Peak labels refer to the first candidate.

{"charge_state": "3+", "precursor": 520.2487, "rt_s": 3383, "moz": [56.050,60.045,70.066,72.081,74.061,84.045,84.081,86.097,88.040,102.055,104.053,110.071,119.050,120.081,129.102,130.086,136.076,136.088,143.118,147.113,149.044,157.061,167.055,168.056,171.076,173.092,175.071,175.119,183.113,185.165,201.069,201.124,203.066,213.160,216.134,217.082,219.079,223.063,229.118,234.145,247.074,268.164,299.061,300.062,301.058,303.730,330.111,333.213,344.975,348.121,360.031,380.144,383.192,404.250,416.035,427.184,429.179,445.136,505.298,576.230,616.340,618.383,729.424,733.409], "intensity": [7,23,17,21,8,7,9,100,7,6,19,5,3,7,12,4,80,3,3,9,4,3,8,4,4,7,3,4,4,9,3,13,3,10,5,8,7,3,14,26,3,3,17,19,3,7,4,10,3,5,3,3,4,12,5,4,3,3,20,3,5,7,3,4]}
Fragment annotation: 147.113: y1 | 74.061: y1++ | 234.145: y2 | 333.213: y3 | 404.250: y4 | 505.298: y5 | 618.383: y6 | 733.409: y7 | 229.118: b2 | 576.230: b5 | 129.102: y1-H2O | 130.086: y1-NH3 | 216.134: y2-H2O | 429.179: b4-H2O | 201.124: a2 | 173.092: TA internal | 175.071: SD-CO internal | 201.069: MS-H2O internal | 203.066: SD internal | 217.082: SE internal | 219.079: MS internal | 247.074: DM internal | 330.111: MSE-H2O internal | 348.121: MSE internal | 380.144: SEY internal | 60.045: immonium S | 72.081: immonium V | 84.045: immonium E-H2O | 84.081: immonium K-NH3 | 86.097: immonium L/I | 88.040: immonium D | 102.055: immonium E | 104.053: immonium M | 136.076: immonium Y
Likeliest peptide: LDMSEYSDLTAVSK 99%
Modified residues: none | Chemical formula: C66H107N15O26S | Calculated mass: 1557.7232 Da | Error: +0.7 ppm | Intensity explained: 73% | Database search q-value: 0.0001 | Precursor neutral mass: 1557.724 Da

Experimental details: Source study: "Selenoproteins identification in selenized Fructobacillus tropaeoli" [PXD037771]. Sample species: Fructobacillus tropaeoli. Cell-free extract separated by SEC (Superdex 200) with ICP-MS detection of Se; main peak collected, reduced (DTT), alkylated (iodoacetamide), trypsin digested on filter; nanoLC C18 90 min gradient, Q Exactive HF MS/MS. Recorded for this sample: strain: CRL 2034; material: cell-free extract; medium: MRSf; time: 24 h growth; extract: size-exclusion chromatography selenium peak fraction, trypsin digest. Cleaved with trypsin. Spectra were recorded on Q Exactive HF using HCD fragmentation.